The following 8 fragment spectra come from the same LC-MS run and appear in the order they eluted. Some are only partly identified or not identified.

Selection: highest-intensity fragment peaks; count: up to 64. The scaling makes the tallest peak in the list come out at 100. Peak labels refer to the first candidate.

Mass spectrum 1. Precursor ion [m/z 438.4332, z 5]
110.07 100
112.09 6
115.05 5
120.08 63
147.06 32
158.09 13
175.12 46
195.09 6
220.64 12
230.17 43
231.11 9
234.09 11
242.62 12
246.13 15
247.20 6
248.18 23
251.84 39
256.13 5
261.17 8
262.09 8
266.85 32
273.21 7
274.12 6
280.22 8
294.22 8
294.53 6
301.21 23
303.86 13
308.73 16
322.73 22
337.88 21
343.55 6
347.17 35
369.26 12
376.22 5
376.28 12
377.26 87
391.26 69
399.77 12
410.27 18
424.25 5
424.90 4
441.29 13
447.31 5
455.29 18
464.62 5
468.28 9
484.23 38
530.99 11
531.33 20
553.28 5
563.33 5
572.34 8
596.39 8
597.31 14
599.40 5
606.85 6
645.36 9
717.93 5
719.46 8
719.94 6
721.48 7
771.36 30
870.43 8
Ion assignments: y1 at 175.12, y3 at 347.17, y4 at 484.23, y4^2+ at 242.62, y5 at 597.31, y6 at 771.36, y7 at 870.43, b1^2+ at 294.22, b2^2+ at 322.73, b3^2+ at 391.26, b3^3+ at 261.17, b4^2+ at 455.29, b4^3+ at 303.86, b6^2+ at 572.34, y1-NH3 at 158.09, b6-H2O^2+ at 563.33, internal-GH at 195.09, internal-SC[+71.0371]-CO at 234.09, internal-C[+71.0371]V-CO at 246.13, internal-SC[+71.0371] at 262.09, internal-C[+71.0371]V at 274.12, imm H at 110.07, imm R-NH3 at 112.09, imm F at 120.08, tag ion at 230.17
Likeliest peptide: [+229.1629]-K[+229.1629]GHQFSC[+71.0371]VC[+71.0371]LHGDR isolated at M+1, probability 90%

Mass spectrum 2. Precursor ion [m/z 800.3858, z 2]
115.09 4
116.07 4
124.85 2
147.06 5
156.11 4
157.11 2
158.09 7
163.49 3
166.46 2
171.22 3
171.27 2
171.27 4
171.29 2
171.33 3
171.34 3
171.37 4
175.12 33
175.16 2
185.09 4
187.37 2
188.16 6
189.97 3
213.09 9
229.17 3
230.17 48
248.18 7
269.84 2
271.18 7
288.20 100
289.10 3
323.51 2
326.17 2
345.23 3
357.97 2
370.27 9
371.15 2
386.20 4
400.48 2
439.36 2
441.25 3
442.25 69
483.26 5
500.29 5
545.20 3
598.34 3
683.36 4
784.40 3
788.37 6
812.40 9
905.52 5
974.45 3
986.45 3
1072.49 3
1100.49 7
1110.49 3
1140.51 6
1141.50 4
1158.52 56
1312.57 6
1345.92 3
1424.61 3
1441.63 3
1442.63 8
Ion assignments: y1 at 175.12, y2 at 288.20, y4 at 500.29, y6 at 788.37, y10 at 1158.52, b2 at 442.25, b5 at 683.36, b6 at 812.40, b7 at 986.45, b8 at 1100.49, b10 at 1312.57, y1-H2O at 157.11, y1-NH3 at 158.09, y2-NH3 at 271.18, y3-NH3 at 386.20, y4-NH3 at 483.26, y10-H2O at 1140.51, y10-NH3 at 1141.50, a6 at 784.40, a8 at 1072.49, internal-PS at 185.09, internal-DP at 213.09, internal-C[+71.0371]N at 289.10, internal-PDL at 326.17, internal-PSGE at 371.15, internal-PSGEC[+71.0371] at 545.20, tag ion at 230.17
Likeliest peptide: [+229.1629]-PDPSGEC[+71.0371]NPDLR, probability 90%

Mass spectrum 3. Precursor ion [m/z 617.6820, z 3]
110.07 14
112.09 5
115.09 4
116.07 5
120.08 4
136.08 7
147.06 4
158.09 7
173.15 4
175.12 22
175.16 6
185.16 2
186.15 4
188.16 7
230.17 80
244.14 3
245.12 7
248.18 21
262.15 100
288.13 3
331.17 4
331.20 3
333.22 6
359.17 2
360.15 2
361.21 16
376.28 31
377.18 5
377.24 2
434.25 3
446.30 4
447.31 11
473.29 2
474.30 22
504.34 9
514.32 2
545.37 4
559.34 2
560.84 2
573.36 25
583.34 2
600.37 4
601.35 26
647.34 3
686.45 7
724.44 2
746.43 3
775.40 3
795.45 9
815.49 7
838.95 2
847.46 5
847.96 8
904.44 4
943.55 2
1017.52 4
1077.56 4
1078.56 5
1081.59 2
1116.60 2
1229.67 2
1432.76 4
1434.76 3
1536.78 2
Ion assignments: y1 at 175.12, y2 at 262.15, y3 at 377.18, b1 at 361.21, b2 at 474.30, b3 at 573.36, b4 at 686.45, b5 at 815.49, b6 at 943.55, b9^2+ at 795.45, y1-NH3 at 158.09, y2-H2O at 244.14, y2-NH3 at 245.12, y3-H2O at 359.17, y3-NH3 at 360.15, a1 at 333.22, a2 at 446.30, a3 at 545.37, internal-K[+229.1629]N[+0.9840] at 473.29, internal-C[+71.0371]K[+229.1629]N[+0.9840] at 647.34, internal-QC[+71.0371]K[+229.1629]N[+0.9840] at 775.40, imm R-NH3 at 112.09, tag ion at 230.17
Likeliest peptide: [+229.1629]-MLVIEQC[+71.0371]K[+229.1629]N[+0.9840]SR, probability 90%

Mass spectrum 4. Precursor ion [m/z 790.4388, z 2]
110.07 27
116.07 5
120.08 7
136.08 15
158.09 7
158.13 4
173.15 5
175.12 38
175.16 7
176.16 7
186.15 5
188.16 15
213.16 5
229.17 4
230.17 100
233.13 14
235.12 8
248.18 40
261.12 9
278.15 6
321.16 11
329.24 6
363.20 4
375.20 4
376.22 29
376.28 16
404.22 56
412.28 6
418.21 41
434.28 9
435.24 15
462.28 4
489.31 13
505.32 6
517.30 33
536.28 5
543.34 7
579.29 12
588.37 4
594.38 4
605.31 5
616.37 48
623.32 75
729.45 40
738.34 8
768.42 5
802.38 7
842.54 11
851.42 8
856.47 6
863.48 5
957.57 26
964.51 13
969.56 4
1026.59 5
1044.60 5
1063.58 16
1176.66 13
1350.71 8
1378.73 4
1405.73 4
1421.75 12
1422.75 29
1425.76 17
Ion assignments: y1 at 175.12, y3 at 435.24, y4 at 536.28, y5 at 623.32, y6 at 738.34, y7 at 851.42, y8 at 964.51, y9 at 1063.58, y10 at 1176.66, b1 at 404.22, b2 at 517.30, b3 at 616.37, b4 at 729.45, b5 at 842.54, b6 at 957.57, b7 at 1044.60, y1-NH3 at 158.09, y2-NH3 at 321.16, y3-NH3 at 418.21, y5-H2O at 605.31, b7-H2O at 1026.59, a1 at 376.22, a2 at 489.31, a3 at 588.37, internal-IV at 213.16, internal-PY-CO at 233.13, internal-PY at 261.12, imm Y at 136.08, tag ion at 230.17
Likeliest peptide: [+229.1629]-C[+71.0371]IVLIDSTPYR, probability 90%

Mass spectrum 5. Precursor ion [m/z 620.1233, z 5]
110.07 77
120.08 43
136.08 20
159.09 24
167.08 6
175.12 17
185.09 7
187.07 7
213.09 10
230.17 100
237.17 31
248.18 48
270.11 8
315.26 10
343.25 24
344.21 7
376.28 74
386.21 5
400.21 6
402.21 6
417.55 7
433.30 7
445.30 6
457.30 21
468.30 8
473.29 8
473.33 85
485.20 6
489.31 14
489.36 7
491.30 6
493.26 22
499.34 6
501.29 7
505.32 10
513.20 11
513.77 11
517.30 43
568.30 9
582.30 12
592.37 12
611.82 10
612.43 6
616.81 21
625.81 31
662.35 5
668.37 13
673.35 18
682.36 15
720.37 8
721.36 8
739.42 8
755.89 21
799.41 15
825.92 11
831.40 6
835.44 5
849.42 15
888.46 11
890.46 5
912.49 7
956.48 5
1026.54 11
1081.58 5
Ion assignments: y1 at 376.28, y2 at 473.33, y2^2+ at 237.17, y7 at 888.46, y8^2+ at 493.26, b5 at 662.35, b6 at 799.41, b6^2+ at 400.21, b7 at 912.49, b8 at 1026.54, b8^2+ at 513.77, b9^2+ at 582.30, b10^2+ at 625.81, b10^3+ at 417.55, b11^2+ at 682.36, b12^2+ at 755.89, b15^2+ at 956.48, b10-H2O^2+ at 616.81, b11-H2O^2+ at 673.35, b14-H2O^2+ at 890.46, internal-SP-H2O at 167.08, internal-SP at 185.09, internal-GE at 187.07, internal-PN(deam) at 213.09, internal-PN(deam)G at 270.11, internal-PN(deam)GGGE at 513.20, imm H at 110.07, imm F at 120.08, imm W at 159.09, tag ion at 230.17
Likeliest peptide: (tmt)-FNGGGHINHSIFWTNLSPN(deam)GGGEPK(tmt), probability 85%; (tmt)-FNGGGHINHSIFWTNLSPNGGGEPK(tmt) isolated at M+1, probability 5%
Stretches of unproven order: F1-G5, W13-N15, L16-S17, N19-E23

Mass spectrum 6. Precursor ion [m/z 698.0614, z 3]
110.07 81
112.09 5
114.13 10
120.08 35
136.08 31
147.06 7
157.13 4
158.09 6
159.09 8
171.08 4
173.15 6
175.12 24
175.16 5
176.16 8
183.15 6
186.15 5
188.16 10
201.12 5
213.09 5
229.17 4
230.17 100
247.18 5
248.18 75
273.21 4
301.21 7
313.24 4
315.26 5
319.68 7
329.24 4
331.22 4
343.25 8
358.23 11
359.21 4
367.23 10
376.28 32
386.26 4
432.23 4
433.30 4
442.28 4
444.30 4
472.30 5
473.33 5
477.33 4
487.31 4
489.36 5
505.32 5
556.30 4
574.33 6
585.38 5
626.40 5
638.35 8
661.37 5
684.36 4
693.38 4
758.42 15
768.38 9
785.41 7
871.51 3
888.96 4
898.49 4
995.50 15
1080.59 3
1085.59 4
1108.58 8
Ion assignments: y1 at 376.28, y2 at 477.33, y4 at 661.37, y5 at 758.42, y6 at 871.51, b1 at 331.22, b4 at 693.38, b8 at 995.50, b9 at 1108.58, a9 at 1080.59, imm F at 120.08, tag ion at 230.17
Likeliest peptide: (tmt)-TFNTSTGGLLLPSD(-h2o)TK(tmt), probability 60%; (tmt)-TFNTSTGGLLLPS(-h2o)DTK(tmt), probability 20%; (tmt)-TFNTSTGGLLLPSDT(-h2o)K(tmt), probability 10%

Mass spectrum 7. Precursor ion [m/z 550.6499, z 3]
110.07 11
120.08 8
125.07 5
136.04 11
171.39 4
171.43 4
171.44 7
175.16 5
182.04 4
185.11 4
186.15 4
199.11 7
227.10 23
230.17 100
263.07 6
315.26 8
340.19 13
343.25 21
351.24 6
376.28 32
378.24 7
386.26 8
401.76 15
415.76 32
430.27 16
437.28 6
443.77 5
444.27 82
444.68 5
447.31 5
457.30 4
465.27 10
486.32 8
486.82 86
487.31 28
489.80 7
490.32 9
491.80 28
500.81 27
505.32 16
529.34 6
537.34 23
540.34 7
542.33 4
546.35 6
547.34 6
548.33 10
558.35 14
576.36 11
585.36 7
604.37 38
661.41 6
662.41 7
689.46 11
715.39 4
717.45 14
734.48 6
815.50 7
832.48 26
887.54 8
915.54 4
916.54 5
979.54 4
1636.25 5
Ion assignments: -
Likeliest peptide: unknown

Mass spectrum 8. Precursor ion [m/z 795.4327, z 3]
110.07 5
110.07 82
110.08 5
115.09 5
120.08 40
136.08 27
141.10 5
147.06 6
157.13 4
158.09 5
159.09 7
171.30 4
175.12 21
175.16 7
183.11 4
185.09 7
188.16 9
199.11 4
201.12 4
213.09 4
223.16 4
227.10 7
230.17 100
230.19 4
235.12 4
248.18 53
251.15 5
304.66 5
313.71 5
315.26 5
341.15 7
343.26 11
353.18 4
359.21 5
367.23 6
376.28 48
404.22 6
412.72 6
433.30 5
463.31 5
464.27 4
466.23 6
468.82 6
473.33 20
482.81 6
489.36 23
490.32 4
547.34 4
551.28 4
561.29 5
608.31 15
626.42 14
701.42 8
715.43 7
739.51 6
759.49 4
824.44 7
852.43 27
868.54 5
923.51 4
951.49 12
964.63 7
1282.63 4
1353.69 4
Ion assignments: y1 at 376.28, y2 at 489.36, y3 at 626.42, y3^2+ at 313.71, y4 at 739.51, y5 at 868.54, b1 at 404.22, b2 at 551.28, b3 at 608.31, b5 at 852.43, b6 at 951.49, b9 at 1282.63, internal-VT-H2O at 183.11, internal-VT at 201.12, internal-LH-CO at 223.16, internal-LH at 251.15, imm H at 110.07, imm F at 120.08, imm Y at 136.08, tag ion at 230.17
Likeliest peptide: [+229.1629]-C[+71.0371]FGPFVTTEAYELHLK[+229.1629], probability 90%

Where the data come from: Sample species: Homo sapiens. The study asks how homozygous knockout of HBB in the human erythroid progenitor cell line HUDEP2 leads to up-regulation of HBG1/2 (fetal globin). Wild-type and HBB-knockout cells (three biological replicates each) were compared by ATAC-seq, RNA-seq, TMT-labelled proteomics and TiO2-enriched phosphoproteomics. Sample conditions: strain: HUDEP2; material: cells; mixed conditions: wild type and HBB knockout. Protein cleavage by trypsin. Tandem mass spectra were obtained on LTQ Orbitrap by means of HCD fragmentation.